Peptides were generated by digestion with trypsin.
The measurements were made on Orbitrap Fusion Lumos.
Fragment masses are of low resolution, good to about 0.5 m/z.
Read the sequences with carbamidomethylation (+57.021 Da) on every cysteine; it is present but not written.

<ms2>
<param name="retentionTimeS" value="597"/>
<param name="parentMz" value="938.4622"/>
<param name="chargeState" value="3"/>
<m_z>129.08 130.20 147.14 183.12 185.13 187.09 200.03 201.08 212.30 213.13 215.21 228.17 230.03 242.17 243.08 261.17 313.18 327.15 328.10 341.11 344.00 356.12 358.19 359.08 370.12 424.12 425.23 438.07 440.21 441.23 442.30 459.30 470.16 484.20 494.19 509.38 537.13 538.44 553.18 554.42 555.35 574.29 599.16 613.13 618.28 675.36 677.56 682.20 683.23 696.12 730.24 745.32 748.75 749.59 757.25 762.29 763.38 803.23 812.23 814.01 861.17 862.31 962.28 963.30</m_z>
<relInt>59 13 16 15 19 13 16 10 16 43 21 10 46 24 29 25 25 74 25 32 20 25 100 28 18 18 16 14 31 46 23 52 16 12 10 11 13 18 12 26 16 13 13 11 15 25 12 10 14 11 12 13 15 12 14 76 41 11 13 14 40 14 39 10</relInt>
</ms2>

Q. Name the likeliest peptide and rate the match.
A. LKQAIEEEGGDPDNIELTVSTDTPNK, probability 99%

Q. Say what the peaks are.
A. 129.08: y(1)-H2O; 147.14: y(1); 230.03: y(4)^2; 242.17: b(2); 243.08: y(2)-H2O; 261.17: y(2); 358.19: y(3); 359.08: y(3) isotope; 441.23: b(4); 459.30: y(4); 538.44: y(10)^2; 554.42: b(5); 574.29: y(5); 675.36: y(6); 745.32: y(7)-NH3; 748.75: b(14)^2; 762.29: y(7); 763.38: y(7) isotope; 962.28: y(9); 963.30: y(9) isotope

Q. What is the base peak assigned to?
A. m/z 358.19 is labelled y(3), which refers to the last 3 residues (PNK), charge 1+.

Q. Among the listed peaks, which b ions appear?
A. b2, b4, b5 and b14.

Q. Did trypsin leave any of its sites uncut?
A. The number of missed sites is 1: after K2.

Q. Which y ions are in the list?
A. y1, y2, y3, y4, y5, y6, y7, y9 and y10.